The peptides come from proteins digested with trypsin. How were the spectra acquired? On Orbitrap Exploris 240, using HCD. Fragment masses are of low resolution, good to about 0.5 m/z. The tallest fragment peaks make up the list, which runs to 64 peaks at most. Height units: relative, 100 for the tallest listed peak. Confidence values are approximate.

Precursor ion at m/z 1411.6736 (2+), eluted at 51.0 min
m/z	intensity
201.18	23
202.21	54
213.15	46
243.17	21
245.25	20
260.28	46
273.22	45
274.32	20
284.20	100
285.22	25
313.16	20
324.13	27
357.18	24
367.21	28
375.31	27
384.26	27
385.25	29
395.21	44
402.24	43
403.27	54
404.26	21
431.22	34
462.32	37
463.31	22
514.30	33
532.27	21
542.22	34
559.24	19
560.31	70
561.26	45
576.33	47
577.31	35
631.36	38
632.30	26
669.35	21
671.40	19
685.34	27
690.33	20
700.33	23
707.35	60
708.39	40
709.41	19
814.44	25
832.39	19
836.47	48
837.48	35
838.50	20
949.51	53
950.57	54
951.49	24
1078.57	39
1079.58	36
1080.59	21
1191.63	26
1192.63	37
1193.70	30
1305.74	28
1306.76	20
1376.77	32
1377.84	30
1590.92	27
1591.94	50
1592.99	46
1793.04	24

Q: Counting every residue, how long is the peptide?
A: Number of residues: 27.

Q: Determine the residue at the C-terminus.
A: K, that is, lysine.

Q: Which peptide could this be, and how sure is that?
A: SGGAEPDAFEASISQALLELEMNSDLK
Reliability: near certain

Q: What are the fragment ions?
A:
ion	m/z
b3+	202.21
y2-NH3+	243.17
a4+	245.25
y2+	260.28
b4+	273.22
y3-H2O+	357.18
y3+	375.31
b5-H2O+	384.26
b5+	402.24
y4+	462.32
y5-NH3+	559.24
y5+	576.33
b8+	685.34
y6-NH3+	690.33
y6+	707.35
b9-H2O+	814.44
b9+	832.39
y7+	836.47
y8+	949.51
y9+	1078.57
y10+	1191.63
y14+	1590.92

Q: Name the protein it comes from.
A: 40S ribosomal protein S7 (552564, A0A7M7RB16), residues 32 to 58.

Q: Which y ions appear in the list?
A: y2, y3, y4, y5, y6, y7, y8, y9, y10 and y14.